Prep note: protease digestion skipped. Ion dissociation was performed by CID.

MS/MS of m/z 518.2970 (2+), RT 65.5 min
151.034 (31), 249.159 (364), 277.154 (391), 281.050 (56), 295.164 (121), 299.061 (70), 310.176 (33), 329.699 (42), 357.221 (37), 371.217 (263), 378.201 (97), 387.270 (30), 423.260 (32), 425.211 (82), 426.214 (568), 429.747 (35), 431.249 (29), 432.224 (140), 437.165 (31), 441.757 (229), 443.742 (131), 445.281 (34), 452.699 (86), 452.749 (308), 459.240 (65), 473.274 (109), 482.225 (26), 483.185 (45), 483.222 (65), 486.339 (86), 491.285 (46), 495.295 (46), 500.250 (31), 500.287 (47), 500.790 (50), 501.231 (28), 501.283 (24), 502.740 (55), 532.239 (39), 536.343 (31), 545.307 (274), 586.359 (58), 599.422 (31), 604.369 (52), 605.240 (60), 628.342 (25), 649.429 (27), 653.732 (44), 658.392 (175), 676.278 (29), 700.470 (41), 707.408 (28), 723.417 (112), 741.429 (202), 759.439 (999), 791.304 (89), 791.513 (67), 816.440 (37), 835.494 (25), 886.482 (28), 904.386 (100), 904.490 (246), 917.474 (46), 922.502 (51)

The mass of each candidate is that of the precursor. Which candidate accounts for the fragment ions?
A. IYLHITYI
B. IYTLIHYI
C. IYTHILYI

(B)
Matched b and y ions by option: 8 for A, 15 for B and 12 for C.

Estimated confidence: confident, 99%
Assigned peaks: 295.164 [y2]; 432.224 [y3]; 545.307 [y4]; 658.392 [y5]; 329.699 [y5^2+]; 759.439 [y6]; 922.502 [y7]; 277.154 [b2]; 378.201 [b3]; 491.285 [b4]; 604.369 [b5]; 741.429 [b6]; 371.217 [b6^2+]; 904.490 [b7]; 452.749 [b7^2+]; 473.274 [b4-H2O]; 586.359 [b5-H2O]; 723.417 [b6-H2O]; 886.482 [b7-H2O]; 443.742 [b7-H2O^2+]; 249.159 [a2]